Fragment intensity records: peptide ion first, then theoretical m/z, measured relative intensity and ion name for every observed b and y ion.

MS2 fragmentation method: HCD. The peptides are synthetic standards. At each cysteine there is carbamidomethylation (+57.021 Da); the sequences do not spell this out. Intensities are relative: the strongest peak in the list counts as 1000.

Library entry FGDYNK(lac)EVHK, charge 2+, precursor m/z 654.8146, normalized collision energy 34
147.113 | 343 [y1]
205.097 | 438 [b2]
284.172 | 879 [y2]
320.124 | 1000 [b3]
356.703 | 16 [y5^2]
383.240 | 350 [y3]
413.725 | 74 [y6^2]
483.187 | 32 [b4]
495.256 | 349 [y7^2]
512.283 | 383 [y4]
552.770 | 145 [y8^2]
581.280 | 289 [y9^2]
597.230 | 99 [b5]
712.399 | 610 [y5]
797.346 | 53 [b6]
826.442 | 907 [y6]
926.389 | 45 [b7]
989.505 | 537 [y7]
1025.457 | 28 [b8]
1104.532 | 428 [y8]
1161.553 | 718 [y9]

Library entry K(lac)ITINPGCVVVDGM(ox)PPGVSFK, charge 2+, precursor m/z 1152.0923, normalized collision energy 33
147.113 | 47 [y1]
294.181 | 25 [y2]
314.207 | 290 [b2]
381.213 | 95 [y3]
415.255 | 371 [b3]
528.339 | 38 [b4]
537.303 | 30 [y5]
634.356 | 116 [y6]
642.382 | 88 [b5]
731.409 | 1000 [y7]
878.444 | 35 [y8]
935.466 | 118 [y9]
1050.492 | 124 [y10]
1149.561 | 111 [y11]
1248.629 | 73 [y12]
1347.698 | 32 [y13]

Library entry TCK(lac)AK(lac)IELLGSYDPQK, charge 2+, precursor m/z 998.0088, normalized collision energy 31
147.113 | 88 [y1]
262.086 | 3 [b2]
275.171 | 48 [y2]
372.224 | 1000 [y3]
487.251 | 181 [y4]
533.239 | 5 [b4]
575.293 | 16 [y10^2]
650.314 | 104 [y5]
731.893 | 5 [y12^2]
733.355 | 5 [b5]
737.346 | 114 [y6]
794.368 | 574 [y7]
867.470 | 9 [y14^2]
907.452 | 301 [y8]
924.956 | 2 [b15^2]
975.482 | 2 [b7]
1020.536 | 232 [y9]
1088.566 | 4 [b8]
1149.579 | 520 [y10]
1258.671 | 13 [b10]
1262.663 | 318 [y11]
1345.703 | 9 [b11]
1462.779 | 120 [y12]
1533.816 | 214 [y13]
1733.932 | 68 [y14]

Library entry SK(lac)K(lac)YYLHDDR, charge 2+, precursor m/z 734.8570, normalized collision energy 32
175.119 | 744 [y1]
288.155 | 707 [b2]
290.146 | 617 [y2]
328.162 | 49 [y5^2]
405.173 | 272 [y3]
409.693 | 20 [y6^2]
488.271 | 1000 [b3]
491.225 | 241 [y7^2]
542.232 | 586 [y4]
591.283 | 75 [y8^2]
647.801 | 26 [b9^2]
655.316 | 415 [y5]
691.341 | 187 [y9^2]
818.379 | 475 [y6]
927.482 | 75 [b6]
981.442 | 845 [y7]
1064.541 | 115 [b7]
1179.568 | 82 [b8]
1181.559 | 795 [y8]
1294.595 | 65 [b9]

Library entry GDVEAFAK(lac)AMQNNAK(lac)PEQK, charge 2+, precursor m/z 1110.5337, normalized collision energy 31
147.113 | 43 [y1]
173.056 | 46 [b2]
272.124 | 65 [b3]
275.171 | 95 [y2]
404.214 | 47 [y3]
472.204 | 84 [b5]
501.267 | 1000 [y4]
619.272 | 24 [b6]
690.309 | 17 [b7]
701.383 | 119 [y5]
765.883 | 13 [y12^2]
772.420 | 14 [y6]
801.401 | 34 [y13^2]
886.463 | 51 [y7]
890.425 | 119 [b8]
1000.506 | 74 [y8]
1037.481 | 14 [b18^2]
1128.564 | 108 [y9]
1220.562 | 25 [b11]
1259.605 | 83 [y10]
1330.642 | 76 [y11]
1530.758 | 50 [y12]
1601.795 | 34 [y13]
1948.943 | 14 [y16]

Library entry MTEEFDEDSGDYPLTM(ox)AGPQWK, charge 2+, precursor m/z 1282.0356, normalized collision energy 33
233.095 | 499 [b2]
333.192 | 492 [y2]
362.138 | 362 [b3]
491.181 | 470 [b4]
558.303 | 771 [y4]
615.325 | 1000 [y5]
686.362 | 759 [y6]
833.397 | 330 [y7]
934.445 | 418 [y8]
1144.582 | 656 [y10]
1307.645 | 453 [y11]

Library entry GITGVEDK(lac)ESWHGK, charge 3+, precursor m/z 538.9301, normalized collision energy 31
147.113 | 387 [y1]
171.113 | 1000 [b2]
204.134 | 562 [y2]
264.140 | 5 [y4^2]
272.160 | 215 [b3]
307.656 | 80 [y5^2]
329.182 | 64 [b4]
341.193 | 750 [y3]
372.177 | 47 [y6^2]
472.235 | 254 [y7^2]
527.273 | 172 [y4]
529.749 | 311 [y8^2]
594.270 | 461 [y9^2]
614.305 | 512 [y5]
643.804 | 231 [y10^2]
672.315 | 537 [y11^2]
672.320 | 537 [b7]
722.839 | 524 [y12^2]
743.347 | 463 [y6]
943.463 | 169 [y7]
1058.490 | 346 [y8]
1187.533 | 292 [y9]
1286.601 | 17 [y10]
1343.623 | 8 [y11]

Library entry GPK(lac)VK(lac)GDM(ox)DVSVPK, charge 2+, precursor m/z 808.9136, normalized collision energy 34
147.113 | 156 [y1]
155.081 | 68 [b2]
244.166 | 633 [y2]
343.234 | 117 [y3]
355.198 | 1000 [b3]
430.266 | 64 [y4]
454.266 | 237 [b4]
529.334 | 87 [y5]
654.382 | 129 [b5]
791.397 | 162 [y7]
963.445 | 247 [y9]
1163.561 | 228 [y10]
1262.630 | 179 [y11]

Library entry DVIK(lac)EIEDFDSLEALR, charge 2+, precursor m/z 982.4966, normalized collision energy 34
175.119 | 585 [y1]
215.103 | 520 [b2]
288.203 | 147 [y2]
328.187 | 240 [b3]
359.240 | 348 [y3]
488.283 | 186 [y4]
528.303 | 199 [b4]
601.367 | 42 [y5]
657.345 | 227 [b5]
688.399 | 688 [y6]
803.426 | 301 [y7]
950.494 | 630 [y8]
1065.521 | 588 [y9]
1194.564 | 952 [y10]
1307.648 | 1000 [y11]
1436.690 | 879 [y12]
1636.807 | 362 [y13]

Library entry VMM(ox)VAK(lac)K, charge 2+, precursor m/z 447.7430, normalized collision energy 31
147.113 | 1000 [y1]
231.116 | 357 [b2]
332.689 | 107 [y5^2]
347.229 | 327 [y2]
378.152 | 490 [b3]
398.209 | 490 [y6^2]
418.266 | 463 [y3]
477.220 | 32 [b4]
517.334 | 636 [y4]
548.257 | 26 [b5]
664.370 | 939 [y5]
748.373 | 24 [b6]
795.410 | 514 [y6]

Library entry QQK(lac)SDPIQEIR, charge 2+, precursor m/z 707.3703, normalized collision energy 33
175.119 | 140 [y1]
257.124 | 87 [b2]
288.203 | 146 [y2]
378.224 | 22 [y6^2]
417.246 | 76 [y3]
435.738 | 3 [y7^2]
457.241 | 37 [b3]
499.251 | 4 [b8^2]
544.273 | 5 [b4]
545.304 | 122 [y4]
579.312 | 16 [y9^2]
658.388 | 26 [y5]
659.299 | 5 [b5]
755.441 | 1000 [y6]
870.468 | 153 [y7]
957.500 | 383 [y8]
997.495 | 4 [b8]
1157.616 | 269 [y9]
1285.675 | 10 [y10]

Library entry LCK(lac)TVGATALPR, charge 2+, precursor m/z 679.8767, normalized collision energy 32
175.119 | 64 [y1]
272.172 | 404 [y2]
343.203 | 3 [y7^2]
385.256 | 77 [y3]
456.293 | 76 [y4]
543.319 | 24 [y10^2]
557.341 | 168 [y5]
628.378 | 147 [y6]
685.399 | 1000 [y7]
731.376 | 9 [b6]
784.468 | 536 [y8]
885.515 | 839 [y9]
1085.631 | 522 [y10]

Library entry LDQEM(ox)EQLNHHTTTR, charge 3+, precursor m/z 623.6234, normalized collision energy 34
175.119 | 318 [y1]
229.118 | 433 [b2]
276.167 | 95 [y2]
308.164 | 223 [y5^2]
357.177 | 188 [b3]
376.694 | 244 [y6^2]
377.214 | 233 [y3]
433.715 | 155 [y7^2]
478.262 | 620 [y4]
486.219 | 48 [b4]
490.257 | 226 [y8^2]
554.286 | 153 [y9^2]
615.321 | 1000 [y5]
618.808 | 473 [y10^2]
692.325 | 477 [y11^2]
752.380 | 509 [y6]
756.847 | 448 [y12^2]
820.876 | 115 [y13^2]
866.423 | 594 [y7]
878.389 | 367 [y14^2]
979.507 | 401 [y8]
1107.565 | 197 [y9]
1236.608 | 122 [y10]